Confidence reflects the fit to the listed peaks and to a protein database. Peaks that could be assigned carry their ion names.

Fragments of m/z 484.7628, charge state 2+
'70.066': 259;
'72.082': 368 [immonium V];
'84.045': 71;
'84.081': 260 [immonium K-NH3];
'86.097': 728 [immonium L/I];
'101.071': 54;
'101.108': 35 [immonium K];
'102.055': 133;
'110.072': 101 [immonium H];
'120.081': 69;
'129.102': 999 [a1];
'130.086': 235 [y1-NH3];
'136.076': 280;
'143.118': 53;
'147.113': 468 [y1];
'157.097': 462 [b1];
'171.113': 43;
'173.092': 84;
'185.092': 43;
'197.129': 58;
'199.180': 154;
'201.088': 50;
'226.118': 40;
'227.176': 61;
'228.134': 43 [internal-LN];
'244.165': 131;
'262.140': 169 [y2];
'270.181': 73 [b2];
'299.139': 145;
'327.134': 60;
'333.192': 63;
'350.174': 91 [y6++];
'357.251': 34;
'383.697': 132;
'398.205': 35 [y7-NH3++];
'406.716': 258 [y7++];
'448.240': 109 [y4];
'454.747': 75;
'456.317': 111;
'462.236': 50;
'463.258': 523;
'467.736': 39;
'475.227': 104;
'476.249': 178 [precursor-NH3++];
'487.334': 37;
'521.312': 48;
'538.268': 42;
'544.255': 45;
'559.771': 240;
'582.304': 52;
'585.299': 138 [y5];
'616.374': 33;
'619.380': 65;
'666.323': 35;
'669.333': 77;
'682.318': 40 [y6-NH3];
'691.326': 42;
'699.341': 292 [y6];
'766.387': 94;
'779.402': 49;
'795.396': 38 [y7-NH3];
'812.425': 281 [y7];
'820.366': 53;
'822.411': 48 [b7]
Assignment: [Carbamyl]-ILNHSVDK [tentative] or [Carbamyl]-IINHSVDK [tentative]
I/L variants: identical fragment masses.
Measured neutral mass: 967.511 Da

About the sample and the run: Sample organism: Homo sapiens. Recorded for this sample: strain: U2OS; treatment: hydroxyurea; time: 2 h; extract: His10-SUMO-2 conjugate purification (denaturing). The protease used was trypsin. Fragmentation method: HCD.